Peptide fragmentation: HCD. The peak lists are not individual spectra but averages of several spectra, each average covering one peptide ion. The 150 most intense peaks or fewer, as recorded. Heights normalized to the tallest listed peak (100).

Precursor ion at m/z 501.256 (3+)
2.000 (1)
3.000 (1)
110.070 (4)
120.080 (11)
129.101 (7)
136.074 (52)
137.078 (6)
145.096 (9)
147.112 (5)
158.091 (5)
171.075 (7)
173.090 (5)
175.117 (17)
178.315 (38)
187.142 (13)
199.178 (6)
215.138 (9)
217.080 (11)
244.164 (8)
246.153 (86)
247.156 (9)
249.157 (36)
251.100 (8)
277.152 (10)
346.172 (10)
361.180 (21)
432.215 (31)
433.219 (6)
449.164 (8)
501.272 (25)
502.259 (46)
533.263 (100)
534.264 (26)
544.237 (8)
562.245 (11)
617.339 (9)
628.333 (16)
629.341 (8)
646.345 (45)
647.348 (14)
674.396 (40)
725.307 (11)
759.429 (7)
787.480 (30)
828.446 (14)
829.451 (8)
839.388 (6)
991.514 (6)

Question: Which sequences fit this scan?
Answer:
1. LYTDYSLLTADAR, 0.99

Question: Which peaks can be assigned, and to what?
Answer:
136.074  Imm-Y
137.078  Imm-Y isotope
145.096  TA-CO internal
158.091  y1-NH3+
173.090  TA internal
175.117  y1+
187.142  LT-CO internal
215.138  LT internal
217.080  TD internal
246.153  y2+
247.156  y2+ isotope
249.157  a2+
251.100  YS internal
277.152  b2+
361.180  y3+
432.215  y4+
433.219  y4+ isotope
533.263  y5+
534.264  y5+ isotope
628.333  y6-H2O+
629.341  y6-H2O+ isotope
646.345  y6+
647.348  y6+ isotope
725.307  b6-H2O+
759.429  y7+
828.446  y8-H2O+
829.451  y8-H2O+ isotope
991.514  y9-H2O+

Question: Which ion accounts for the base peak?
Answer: The peak at m/z 533.263 comes from y5+, that is, the last 5 residues (TADAR), charge 1+.

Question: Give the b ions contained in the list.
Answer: b2.

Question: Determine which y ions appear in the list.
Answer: y1, y2, y3, y4, y5, y6 and y7.

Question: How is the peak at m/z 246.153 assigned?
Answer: That's y2+ at m/z 246.153, in other words the last 2 residues (AR), charge 1+.